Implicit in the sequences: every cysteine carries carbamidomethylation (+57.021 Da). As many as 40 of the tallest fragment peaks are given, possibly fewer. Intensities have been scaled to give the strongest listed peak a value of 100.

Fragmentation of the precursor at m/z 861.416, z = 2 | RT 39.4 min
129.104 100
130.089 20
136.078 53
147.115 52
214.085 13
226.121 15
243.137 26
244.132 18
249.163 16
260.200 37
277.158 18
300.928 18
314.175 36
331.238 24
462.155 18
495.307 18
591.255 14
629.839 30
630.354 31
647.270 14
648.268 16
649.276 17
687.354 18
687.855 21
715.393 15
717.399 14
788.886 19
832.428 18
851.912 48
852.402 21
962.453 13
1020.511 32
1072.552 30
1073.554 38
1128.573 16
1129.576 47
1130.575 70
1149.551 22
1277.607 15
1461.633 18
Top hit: LEAMQESTDSEVQVR (confidence 0.99)
Modified residues: none; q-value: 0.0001; Protein's organism: Carnobacterium divergens
Peak labels: 314.175 [b(3)], 1020.511 [y(9)], 243.137 [b(2)], 1149.551 [y(10)], 852.402 [precursor-H2O 2+], 832.428 [y(7)], 1277.607 [y(11)], 717.399 [y(6)]

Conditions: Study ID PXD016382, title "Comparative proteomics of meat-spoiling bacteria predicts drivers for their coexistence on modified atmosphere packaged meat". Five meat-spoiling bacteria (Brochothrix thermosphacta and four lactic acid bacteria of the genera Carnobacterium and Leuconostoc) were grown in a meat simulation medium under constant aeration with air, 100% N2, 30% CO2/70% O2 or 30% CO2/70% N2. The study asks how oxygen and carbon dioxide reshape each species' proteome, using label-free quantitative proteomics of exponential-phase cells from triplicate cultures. Recorded for this sample: material: bacterial cells; medium: meat simulation medium; time: exponential growth phase. Peptides were produced with trypsin as the protease. Instrument: Q Exactive HF-X; fragmentation: HCD.